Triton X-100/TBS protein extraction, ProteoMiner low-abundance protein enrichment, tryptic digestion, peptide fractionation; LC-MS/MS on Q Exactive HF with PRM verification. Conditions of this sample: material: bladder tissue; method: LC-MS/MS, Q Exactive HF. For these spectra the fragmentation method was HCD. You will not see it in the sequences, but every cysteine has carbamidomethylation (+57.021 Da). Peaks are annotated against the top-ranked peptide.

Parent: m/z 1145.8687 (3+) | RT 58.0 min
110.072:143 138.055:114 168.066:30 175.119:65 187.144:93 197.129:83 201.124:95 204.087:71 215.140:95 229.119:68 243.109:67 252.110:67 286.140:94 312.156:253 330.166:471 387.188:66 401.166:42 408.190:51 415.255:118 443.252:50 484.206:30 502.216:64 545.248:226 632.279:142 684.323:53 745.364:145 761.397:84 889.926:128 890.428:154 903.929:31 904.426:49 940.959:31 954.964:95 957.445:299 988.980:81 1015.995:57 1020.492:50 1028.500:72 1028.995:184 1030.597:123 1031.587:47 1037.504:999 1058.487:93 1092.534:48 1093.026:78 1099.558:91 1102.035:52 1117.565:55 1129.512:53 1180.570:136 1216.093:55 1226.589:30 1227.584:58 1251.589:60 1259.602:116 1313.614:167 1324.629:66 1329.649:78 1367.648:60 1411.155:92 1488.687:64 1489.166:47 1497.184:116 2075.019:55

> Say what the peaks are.
- 408.190: y3 +NQF
- 545.248: y4 +H
- 632.279: y5 +S
- 745.364: y6 +L
- 957.445: y8 +PD
- 1058.487: y9 +T
- 1226.589: y11 +PA
- 1313.614: y12 +S
- 889.926: y16(2+)
- 988.980: y18(2+) +PT
- 1037.504: y19(2+) +P
- 1180.570: y22(2+) +ASQ
- 1216.093: y23(2+) +A
- 1259.602: y24(2+) +S
- 1367.648: y26(2+) +SE
- 1411.155: y27(2+) +S
- 1497.184: y29(2+) +GD
- 215.140: b2 +LT
- 330.166: b3 +D
- 443.252: b4 +L
- 1028.500: y19-18(2+)
- 1028.995: y19-17(2+)
- 1092.534: y20-18(2+)
- 1093.026: y20-17(2+)
- 197.129: b2-18
- 312.156: b3-18
- 684.323: b7-18
- 187.144: a2
- 415.255: a4
- 201.124: internal-LS
- 229.119: internal-DL
- 243.109: internal-NQ
- 252.110: internal-HN
- 286.140: internal-DLG
- 387.188: internal-TDLG
- 401.166: internal-DLGD
- 110.072: immonium H
- 890.428: y16(2+) M+1

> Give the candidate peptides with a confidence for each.
LTDLGDSSESAASQPPTPRPDSPATPDLSHNQF
Posterior probability: 99%

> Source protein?
Phospholipase D2 (PLD2, O14939), residues 472 to 504.

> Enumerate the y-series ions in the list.
y3, y4, y5, y6, y8, y9, y11, y12, y16, y18, y19, y22, y23, y24, y26, y27 and y29.

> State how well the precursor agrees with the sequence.
The expected m/z is 1145.8694, making the error -0.6 ppm.

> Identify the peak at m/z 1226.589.
The ion y11 gives the peak at m/z 1226.589; it corresponds to the last 11 residues (PATPDLSHNQF), charge 1+.